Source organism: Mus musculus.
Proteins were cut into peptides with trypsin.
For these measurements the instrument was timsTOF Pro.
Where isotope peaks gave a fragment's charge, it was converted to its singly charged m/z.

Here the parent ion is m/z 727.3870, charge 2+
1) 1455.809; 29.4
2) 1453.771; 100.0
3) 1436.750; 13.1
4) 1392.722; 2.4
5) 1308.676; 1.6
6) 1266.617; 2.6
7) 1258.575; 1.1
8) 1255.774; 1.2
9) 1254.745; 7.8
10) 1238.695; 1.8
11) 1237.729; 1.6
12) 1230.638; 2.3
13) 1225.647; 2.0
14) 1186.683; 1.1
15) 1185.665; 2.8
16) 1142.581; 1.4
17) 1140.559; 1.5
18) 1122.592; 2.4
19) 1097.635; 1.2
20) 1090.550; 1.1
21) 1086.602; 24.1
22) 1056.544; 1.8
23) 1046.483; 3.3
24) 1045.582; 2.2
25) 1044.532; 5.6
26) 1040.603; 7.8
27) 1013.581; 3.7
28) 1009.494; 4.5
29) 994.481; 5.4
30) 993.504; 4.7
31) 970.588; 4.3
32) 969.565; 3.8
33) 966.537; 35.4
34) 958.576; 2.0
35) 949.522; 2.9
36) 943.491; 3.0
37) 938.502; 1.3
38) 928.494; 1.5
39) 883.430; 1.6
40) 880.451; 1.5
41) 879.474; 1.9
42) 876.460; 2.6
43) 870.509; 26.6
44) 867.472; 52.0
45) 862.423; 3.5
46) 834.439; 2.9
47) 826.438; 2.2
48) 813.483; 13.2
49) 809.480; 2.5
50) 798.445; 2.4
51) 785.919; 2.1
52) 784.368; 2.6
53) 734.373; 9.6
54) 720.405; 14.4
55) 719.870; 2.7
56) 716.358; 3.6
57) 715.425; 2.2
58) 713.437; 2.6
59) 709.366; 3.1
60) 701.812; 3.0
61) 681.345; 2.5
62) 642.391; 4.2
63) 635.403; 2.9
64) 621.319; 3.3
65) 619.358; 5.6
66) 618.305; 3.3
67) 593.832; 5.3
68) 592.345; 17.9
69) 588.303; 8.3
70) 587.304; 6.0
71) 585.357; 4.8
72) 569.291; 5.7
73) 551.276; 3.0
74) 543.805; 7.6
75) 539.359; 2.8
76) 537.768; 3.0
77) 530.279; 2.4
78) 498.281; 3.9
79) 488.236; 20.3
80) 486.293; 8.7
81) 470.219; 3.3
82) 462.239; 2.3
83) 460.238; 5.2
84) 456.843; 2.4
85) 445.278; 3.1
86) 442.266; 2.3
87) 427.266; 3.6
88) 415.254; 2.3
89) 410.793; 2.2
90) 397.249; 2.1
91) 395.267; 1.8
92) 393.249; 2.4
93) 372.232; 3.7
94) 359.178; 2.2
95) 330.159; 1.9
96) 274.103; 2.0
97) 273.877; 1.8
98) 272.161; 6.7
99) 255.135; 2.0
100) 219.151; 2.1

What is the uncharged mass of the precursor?
1452.759 Da, found by subtracting 1.00728 from the m/z and multiplying the difference by 2.

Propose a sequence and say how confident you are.
TDGK(hib)VFQFLNAK, strong

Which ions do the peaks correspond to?
y4 445.278
y5 592.345
y6 720.405
y7 867.472
y8 966.537
y10++ 619.358
b3 274.103
b4 488.236
b5 587.304
b6 734.373
b7 862.423
b8 1009.494
b9 1122.592
y4-H2O 427.266
y8-NH3 949.522
b4-H2O 470.219
b5-H2O 569.291
b6-H2O 716.358
b6-NH3++ 359.178
a4 460.238
a7 834.439
parent 1453.771

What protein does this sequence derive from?
Large ribosomal subunit protein eL24 (Rpl24, Q8BP67), residues 24 to 35.

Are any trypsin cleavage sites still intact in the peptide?
No site was missed.

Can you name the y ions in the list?
y4, y5, y6, y7, y8 and y10.

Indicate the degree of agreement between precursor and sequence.
The expected m/z is 727.3879, making the error -1.3 ppm.